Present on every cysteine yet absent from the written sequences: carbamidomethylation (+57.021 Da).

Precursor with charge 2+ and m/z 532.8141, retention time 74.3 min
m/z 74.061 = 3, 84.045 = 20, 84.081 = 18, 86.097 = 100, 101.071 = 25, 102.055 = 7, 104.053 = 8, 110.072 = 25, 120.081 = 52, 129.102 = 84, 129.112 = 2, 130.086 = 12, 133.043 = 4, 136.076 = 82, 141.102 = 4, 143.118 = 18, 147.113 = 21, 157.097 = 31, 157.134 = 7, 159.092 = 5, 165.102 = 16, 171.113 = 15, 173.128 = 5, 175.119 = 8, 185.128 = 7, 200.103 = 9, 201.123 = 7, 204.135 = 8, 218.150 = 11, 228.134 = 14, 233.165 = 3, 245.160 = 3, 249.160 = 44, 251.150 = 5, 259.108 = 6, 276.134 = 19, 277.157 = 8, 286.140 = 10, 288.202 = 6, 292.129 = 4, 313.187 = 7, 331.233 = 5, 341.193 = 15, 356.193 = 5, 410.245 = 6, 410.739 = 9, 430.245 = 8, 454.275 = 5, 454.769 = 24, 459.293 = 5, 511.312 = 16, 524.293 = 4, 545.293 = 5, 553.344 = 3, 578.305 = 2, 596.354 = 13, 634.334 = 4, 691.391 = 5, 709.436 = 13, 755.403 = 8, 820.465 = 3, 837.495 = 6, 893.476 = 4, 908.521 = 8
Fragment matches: 84.05: Q-NH3 immonium, 84.08: K-NH3 immonium, 86.10: L/I immonium, 101.07: a1, 110.07: H immonium, 129.10: y1-H2O, 130.09: y1-NH3, 147.11: y1, 201.12: y2-NH3, 218.15: y2, 313.19: int QLA, 331.23: y3, 356.19: b3, 459.29: y4, 709.44: y6
Call: QNLHLQLAK
Posterior probability: 0.65

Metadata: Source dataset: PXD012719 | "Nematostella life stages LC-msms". This one is from Nematostella vectensis. Digestion: trypsin. Run on Q Exactive, fragmented with HCD.